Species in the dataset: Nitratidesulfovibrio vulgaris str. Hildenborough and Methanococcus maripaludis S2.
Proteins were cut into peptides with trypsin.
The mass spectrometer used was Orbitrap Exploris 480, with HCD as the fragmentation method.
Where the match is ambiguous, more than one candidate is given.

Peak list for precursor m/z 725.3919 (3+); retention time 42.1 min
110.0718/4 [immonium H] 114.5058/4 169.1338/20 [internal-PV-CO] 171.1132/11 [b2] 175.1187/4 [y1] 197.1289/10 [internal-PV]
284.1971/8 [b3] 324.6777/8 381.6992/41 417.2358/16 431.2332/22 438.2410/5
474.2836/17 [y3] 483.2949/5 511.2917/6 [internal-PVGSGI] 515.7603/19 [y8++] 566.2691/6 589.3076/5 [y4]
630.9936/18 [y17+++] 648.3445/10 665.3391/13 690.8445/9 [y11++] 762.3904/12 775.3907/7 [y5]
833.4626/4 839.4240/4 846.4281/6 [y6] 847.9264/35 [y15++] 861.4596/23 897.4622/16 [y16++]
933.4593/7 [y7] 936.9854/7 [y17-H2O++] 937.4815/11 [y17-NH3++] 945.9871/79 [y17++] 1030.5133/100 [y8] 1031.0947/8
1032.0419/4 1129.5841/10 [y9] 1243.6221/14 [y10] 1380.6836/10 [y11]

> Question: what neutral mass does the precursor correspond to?
Applying (m/z − 1.00728) × 3 yields 2173.154 Da.

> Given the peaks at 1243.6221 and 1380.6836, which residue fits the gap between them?
Gap 137.0615: histidine (H), residue mass 137.0589.

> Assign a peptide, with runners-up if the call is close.
LGLPVGSGIHNVPSAWDWLR (99%)